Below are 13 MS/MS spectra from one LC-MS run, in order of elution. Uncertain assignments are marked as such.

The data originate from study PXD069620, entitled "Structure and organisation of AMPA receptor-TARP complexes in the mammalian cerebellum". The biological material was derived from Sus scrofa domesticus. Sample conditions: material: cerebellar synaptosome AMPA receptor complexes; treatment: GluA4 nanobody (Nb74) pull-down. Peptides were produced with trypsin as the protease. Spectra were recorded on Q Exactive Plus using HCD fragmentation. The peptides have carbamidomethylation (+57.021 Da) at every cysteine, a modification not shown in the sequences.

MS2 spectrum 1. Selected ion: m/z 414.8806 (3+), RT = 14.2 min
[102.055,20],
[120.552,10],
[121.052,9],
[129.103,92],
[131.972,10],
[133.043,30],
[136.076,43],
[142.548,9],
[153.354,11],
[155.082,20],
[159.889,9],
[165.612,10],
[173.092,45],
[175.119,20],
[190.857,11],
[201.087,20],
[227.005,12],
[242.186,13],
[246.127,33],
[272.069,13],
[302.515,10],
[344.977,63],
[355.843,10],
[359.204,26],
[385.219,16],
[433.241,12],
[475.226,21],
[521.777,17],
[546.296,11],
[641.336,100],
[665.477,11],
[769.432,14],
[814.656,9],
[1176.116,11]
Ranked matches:
1) AECLKPGQPSR, fairly high, 90%
Monoisotopic mass: 1241.6187 Da; Bonds covered: 5 of 10
Marked peaks: 102.055: imm E, 133.043: imm C(cam), 173.092: a2, 175.119: y1, 201.087: b2, 359.204: y3, 385.219: y7^2+, 521.777: y9^2+, 641.336: y6, 769.432: y7

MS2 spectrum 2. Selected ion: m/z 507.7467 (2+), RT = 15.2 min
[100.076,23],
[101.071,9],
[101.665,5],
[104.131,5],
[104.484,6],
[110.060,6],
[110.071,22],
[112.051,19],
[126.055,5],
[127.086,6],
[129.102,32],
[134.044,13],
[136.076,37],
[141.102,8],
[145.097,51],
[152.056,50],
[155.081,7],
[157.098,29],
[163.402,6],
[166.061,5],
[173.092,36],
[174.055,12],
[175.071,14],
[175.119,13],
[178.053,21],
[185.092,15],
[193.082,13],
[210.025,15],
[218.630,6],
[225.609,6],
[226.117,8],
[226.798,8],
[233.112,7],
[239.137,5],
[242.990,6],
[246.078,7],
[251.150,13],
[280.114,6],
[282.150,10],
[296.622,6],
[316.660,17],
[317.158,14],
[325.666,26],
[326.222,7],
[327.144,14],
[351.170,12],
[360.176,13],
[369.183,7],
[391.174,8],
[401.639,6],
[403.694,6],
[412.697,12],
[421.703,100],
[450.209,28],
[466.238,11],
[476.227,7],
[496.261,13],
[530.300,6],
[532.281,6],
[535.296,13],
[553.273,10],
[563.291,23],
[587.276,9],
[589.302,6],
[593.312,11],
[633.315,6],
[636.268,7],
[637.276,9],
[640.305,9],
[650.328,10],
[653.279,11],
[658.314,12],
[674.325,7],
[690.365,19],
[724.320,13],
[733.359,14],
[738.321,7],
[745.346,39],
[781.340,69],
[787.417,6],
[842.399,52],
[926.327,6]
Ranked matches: none found

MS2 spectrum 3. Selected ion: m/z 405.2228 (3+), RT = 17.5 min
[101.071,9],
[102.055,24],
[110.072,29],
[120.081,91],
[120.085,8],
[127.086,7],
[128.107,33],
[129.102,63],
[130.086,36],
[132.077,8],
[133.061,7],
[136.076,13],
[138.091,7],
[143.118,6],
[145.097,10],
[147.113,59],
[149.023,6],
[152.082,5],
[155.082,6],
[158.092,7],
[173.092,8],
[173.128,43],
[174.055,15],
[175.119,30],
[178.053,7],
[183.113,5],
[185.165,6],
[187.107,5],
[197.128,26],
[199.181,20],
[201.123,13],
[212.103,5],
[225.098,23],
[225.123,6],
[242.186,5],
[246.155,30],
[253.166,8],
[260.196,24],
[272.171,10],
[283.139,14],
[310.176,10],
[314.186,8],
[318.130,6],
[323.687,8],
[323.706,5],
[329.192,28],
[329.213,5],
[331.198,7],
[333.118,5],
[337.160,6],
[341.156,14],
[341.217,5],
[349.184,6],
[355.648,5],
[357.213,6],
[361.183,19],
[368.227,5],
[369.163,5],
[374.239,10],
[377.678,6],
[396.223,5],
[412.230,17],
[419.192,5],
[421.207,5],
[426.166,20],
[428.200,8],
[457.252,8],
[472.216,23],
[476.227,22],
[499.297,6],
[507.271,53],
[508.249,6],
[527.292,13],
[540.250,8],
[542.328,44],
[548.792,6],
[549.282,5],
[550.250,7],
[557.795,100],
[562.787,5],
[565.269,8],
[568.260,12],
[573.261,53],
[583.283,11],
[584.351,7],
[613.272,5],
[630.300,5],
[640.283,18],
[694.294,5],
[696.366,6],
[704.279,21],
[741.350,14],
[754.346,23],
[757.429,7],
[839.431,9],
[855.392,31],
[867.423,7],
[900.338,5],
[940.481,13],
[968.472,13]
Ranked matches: unknown

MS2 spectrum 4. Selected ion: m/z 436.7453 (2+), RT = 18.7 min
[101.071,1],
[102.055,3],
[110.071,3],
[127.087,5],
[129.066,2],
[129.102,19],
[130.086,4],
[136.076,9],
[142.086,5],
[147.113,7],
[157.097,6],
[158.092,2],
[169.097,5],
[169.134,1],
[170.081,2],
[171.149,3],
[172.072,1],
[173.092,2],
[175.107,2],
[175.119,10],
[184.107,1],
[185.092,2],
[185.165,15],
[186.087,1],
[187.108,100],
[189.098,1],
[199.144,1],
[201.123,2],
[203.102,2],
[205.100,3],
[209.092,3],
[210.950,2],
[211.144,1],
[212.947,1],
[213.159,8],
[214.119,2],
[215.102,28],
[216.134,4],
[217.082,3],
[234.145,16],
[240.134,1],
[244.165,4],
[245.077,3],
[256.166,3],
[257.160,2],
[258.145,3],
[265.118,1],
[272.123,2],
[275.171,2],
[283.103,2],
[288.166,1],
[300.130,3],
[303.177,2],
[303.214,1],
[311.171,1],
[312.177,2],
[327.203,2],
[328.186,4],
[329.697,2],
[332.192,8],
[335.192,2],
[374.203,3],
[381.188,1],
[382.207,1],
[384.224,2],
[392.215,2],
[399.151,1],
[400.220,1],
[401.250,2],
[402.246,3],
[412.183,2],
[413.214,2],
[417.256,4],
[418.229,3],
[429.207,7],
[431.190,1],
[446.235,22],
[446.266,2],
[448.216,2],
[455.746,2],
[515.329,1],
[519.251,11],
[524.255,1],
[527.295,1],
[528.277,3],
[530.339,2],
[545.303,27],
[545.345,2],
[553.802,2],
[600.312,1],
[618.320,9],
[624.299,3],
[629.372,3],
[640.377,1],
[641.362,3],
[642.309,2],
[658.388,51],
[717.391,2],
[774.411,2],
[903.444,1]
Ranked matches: not identified
Seems to contain ions of: GVVVATGDR (2+, m/z 437.24): 157.097: b2, 175.119: y1, 256.166: b3, 448.216: y4, 519.251: y5, 618.320: y6, 717.391: y7

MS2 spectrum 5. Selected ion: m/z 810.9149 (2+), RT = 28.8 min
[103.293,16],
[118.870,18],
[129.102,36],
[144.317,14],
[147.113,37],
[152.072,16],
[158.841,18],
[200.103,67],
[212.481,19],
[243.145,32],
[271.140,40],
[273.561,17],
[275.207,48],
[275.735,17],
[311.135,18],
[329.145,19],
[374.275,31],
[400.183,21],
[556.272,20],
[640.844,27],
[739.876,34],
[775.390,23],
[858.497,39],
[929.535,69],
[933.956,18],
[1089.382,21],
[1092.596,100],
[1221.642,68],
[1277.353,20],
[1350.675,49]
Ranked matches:
1) AAGAEEYAQQEVVKK, high, 99%
Monoisotopic mass: 1619.8155 Da; Bonds covered: 11 of 14
Marked peaks: 129.102: y1-18, 147.113: y1, 200.103: b3, 243.145: a4, 271.140: b4, 275.207: y2, 329.145: int. AGAE, 374.275: y3, 400.183: b5, 739.876: y13^2+, 775.390: y14^2+, 858.497: y7, 929.535: y8, 1092.596: y9, 1221.642: y10, 1350.675: y11

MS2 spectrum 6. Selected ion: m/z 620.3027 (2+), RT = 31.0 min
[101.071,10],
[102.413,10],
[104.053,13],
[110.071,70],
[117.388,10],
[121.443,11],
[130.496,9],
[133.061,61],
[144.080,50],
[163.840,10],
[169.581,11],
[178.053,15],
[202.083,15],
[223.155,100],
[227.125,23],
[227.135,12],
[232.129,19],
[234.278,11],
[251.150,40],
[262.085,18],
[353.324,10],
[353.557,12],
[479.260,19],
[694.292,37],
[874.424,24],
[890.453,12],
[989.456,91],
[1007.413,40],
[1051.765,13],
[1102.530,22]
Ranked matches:
1) HIDLVEGDEGR, medium, 80%
2) other, very low, 20%
Marked peaks: 110.071: imm H, 223.155: a2, 251.150: b2, 479.260: b4, 874.424: y8, 989.456: y9, 1102.530: y10

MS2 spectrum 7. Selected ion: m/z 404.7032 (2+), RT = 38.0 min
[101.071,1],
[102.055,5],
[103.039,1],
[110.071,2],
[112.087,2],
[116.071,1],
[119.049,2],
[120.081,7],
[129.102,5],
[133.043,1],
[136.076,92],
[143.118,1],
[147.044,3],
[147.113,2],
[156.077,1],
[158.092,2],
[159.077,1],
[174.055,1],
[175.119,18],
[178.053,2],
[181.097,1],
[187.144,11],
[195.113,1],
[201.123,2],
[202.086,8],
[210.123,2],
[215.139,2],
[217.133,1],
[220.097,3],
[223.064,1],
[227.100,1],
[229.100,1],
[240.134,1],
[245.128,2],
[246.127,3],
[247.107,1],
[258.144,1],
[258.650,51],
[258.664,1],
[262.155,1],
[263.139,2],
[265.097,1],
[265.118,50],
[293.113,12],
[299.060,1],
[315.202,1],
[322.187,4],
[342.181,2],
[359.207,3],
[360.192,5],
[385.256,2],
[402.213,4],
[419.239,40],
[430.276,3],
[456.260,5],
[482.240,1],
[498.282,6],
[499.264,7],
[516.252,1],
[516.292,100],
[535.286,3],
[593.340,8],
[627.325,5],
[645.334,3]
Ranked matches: no reliable match

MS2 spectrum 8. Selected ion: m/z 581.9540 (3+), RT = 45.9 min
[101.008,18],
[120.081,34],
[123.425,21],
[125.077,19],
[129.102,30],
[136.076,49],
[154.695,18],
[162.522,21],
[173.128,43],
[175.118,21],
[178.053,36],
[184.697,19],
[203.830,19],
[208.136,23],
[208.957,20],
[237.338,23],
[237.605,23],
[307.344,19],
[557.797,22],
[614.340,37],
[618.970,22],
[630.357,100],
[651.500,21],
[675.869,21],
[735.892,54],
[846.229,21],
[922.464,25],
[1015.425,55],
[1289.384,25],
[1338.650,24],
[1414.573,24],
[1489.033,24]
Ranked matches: unknown

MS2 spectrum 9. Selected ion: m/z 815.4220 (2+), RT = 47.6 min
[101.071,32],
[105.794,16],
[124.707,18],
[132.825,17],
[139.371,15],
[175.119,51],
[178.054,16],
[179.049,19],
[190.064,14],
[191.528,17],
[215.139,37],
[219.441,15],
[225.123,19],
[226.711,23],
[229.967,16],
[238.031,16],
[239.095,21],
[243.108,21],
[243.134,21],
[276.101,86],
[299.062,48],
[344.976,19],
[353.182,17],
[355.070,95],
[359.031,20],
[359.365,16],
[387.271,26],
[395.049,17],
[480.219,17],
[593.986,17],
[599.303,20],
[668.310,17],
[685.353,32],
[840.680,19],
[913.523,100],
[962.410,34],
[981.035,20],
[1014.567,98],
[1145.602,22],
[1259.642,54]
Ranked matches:
1) EIQNMTGNQQVLVR, high, 99%
Monoisotopic mass: 1628.8304 Da; Bonds covered: 7 of 13
Marked peaks: 101.071: imm Q, 175.119: y1, 215.139: a2, 225.123: b2-18, 243.134: b2, 353.182: b3-18, 387.271: y3, 685.353: y12-18^2+, 913.523: y8, 1014.567: y9, 1145.602: y10, 1259.642: y11

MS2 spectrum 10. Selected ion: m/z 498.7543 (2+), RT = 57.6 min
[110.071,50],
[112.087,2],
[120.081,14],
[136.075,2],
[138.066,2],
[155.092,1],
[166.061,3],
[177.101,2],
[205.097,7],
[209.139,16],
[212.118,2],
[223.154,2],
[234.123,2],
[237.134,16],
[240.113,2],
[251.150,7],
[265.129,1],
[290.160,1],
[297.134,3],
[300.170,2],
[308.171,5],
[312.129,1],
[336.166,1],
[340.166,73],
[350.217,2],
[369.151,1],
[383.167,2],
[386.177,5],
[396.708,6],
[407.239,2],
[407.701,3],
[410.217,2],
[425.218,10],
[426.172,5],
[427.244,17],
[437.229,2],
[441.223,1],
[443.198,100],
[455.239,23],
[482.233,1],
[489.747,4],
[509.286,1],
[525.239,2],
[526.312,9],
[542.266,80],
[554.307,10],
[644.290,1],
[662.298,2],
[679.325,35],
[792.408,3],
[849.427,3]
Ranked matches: none found

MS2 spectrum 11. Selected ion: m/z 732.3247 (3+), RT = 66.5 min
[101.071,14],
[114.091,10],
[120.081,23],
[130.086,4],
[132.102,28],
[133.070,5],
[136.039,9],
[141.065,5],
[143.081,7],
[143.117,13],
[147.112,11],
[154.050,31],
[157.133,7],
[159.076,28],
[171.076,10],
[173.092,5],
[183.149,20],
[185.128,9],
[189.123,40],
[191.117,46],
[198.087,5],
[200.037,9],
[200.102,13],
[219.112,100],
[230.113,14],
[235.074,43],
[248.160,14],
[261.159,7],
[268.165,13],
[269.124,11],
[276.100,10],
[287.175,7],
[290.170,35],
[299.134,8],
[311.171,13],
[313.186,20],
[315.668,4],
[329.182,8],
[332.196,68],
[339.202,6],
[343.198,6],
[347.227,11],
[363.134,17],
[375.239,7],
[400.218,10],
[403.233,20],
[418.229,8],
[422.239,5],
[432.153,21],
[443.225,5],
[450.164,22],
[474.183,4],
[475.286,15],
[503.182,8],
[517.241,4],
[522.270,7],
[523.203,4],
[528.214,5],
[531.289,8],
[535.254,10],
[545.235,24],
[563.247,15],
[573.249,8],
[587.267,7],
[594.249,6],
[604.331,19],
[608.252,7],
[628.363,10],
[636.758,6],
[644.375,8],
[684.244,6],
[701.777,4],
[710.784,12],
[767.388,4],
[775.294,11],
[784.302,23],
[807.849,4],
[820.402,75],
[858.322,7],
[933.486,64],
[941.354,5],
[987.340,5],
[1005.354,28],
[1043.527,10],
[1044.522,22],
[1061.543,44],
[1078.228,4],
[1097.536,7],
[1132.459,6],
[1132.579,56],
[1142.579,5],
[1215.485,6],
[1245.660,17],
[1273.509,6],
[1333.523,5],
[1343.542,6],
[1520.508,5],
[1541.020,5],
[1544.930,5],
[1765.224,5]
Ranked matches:
1) SM[Oxidation]QSIPCMSHSTGM[Oxidation]PLGATGL, fairly high, 90%
2) SM[Oxidation]QSIPCM[Oxidation]SHSTGMPLGATGL, very low, 5%
The site of the modification is ambiguous.
Monoisotopic mass: 2193.9527 Da; Bonds covered: 10 of 20
Marked peaks (best match): 101.071: imm Q, 114.091: y1-18, 132.102: y1, 171.076: b2-64, 189.123: y2, 230.113: int. GAT, 235.074: b2, 268.165: int. PLG, 290.170: y3, 299.134: b3-64, 311.171: int. QSI-18, 329.182: int. QSI, 339.202: int. PLGA, 343.198: y4-18, 363.134: b3, 400.218: y5-18, 418.229: y5, 432.153: b4-18, 450.164: b4, 535.254: a5, 545.235: b5-18, 563.247: b5, 628.363: y7, 701.777: b13-18^2+, 710.784: b13^2+, 775.294: b14-18^2+, 784.302: b14^2+, 807.849: y16-18^2+

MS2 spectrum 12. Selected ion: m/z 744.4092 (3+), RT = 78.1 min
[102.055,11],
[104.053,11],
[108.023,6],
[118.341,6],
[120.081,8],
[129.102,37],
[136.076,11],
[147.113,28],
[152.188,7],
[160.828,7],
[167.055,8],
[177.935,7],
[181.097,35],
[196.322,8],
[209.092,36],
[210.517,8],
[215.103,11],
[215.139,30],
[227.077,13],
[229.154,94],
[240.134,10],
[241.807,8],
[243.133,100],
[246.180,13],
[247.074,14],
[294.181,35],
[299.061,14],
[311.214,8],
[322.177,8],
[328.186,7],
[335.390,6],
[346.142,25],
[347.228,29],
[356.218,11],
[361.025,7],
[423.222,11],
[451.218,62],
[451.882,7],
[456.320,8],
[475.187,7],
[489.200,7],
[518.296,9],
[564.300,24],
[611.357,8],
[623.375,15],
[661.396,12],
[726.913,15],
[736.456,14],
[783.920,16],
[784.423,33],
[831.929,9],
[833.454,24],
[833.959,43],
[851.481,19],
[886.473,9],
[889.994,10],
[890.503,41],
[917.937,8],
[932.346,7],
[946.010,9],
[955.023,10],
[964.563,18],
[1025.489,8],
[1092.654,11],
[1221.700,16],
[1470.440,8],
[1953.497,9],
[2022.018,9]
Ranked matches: unknown

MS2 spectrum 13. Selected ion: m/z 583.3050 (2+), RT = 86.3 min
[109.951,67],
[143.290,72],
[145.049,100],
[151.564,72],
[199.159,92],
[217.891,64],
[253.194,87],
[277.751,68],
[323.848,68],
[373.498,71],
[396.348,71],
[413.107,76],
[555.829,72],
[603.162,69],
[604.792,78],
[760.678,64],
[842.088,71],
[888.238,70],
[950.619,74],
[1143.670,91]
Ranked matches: not identified